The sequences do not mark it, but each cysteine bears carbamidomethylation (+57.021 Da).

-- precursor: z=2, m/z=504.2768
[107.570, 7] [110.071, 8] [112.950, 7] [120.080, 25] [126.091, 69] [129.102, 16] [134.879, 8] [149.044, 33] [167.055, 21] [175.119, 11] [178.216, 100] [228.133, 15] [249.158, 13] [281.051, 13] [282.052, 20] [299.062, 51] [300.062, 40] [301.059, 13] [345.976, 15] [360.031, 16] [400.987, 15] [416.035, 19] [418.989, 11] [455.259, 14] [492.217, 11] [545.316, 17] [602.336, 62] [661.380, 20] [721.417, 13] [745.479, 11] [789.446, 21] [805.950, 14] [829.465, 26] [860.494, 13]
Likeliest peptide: FAQK[+114.0429]MLR [0.90]
Elemental formula: C44H74N14O11S
Calculated monoisotopic mass: 1006.5382 Da
Precursor error: +0.8 ppm
Matched intensity: 12%
Backbone bonds with an ion: 4 of 6
Measured neutral mass: 1006.539 Da
Stretches of unproven order: K4-L6
Peak labels:
  175.119 y1
  661.380 y4
  789.446 y5
  860.494 y6
  120.080 immonium F

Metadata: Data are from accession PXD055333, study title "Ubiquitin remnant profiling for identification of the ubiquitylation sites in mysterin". The biological source of the sample is Homo sapiens. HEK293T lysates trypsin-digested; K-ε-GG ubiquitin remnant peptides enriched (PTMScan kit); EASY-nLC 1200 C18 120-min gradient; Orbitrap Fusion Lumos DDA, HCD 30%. Conditions of this sample: strain: HEK293T; material: cells; genotype: mysterin RING finger and RZ finger mutant (H4014N/H4509A) overexpression; extract: K-ε-GG ubiquitin remnant peptide enrichment. Digestion enzyme: trypsin. Fragmentation by HCD; spectra measured on Orbitrap Fusion Lumos.